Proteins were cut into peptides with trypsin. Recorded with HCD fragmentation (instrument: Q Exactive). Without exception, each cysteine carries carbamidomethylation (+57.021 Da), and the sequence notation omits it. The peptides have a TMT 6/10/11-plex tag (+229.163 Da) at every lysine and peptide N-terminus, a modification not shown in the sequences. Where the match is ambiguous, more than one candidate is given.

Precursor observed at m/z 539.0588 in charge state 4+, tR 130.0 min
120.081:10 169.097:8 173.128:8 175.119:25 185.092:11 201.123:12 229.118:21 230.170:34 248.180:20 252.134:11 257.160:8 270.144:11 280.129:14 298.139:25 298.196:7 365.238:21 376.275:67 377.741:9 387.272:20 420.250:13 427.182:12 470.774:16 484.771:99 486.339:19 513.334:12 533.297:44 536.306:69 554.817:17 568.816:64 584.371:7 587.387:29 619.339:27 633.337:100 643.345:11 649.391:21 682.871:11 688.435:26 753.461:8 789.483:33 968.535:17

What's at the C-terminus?
Arginine, written R.

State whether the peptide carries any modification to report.
No.

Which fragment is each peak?
y1 +R 175.119, y3 +LV 387.272, y4 +V 486.339, y5 +T 587.387, y6 +T 688.435, y7 +T 789.483, b6²⁺ 420.250, b7 +E 968.535, b7²⁺ 484.771, b8²⁺ +P 533.297, b9²⁺ +A 568.816, b10²⁺ +E 633.337, b11²⁺ +V 682.871, y2-NH3 257.160, y10-NH3²⁺ 536.306, a3 584.371, internal-PA 169.097, internal-VT-CO 173.128, internal-VT 201.123, internal-EV 229.118, internal-EPA-H2O 280.129, internal-EPA 298.139, internal-EPAE 427.182, whole tag 230.170

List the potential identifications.
REPAVGEPAEVTTTVLVR, secure, 99%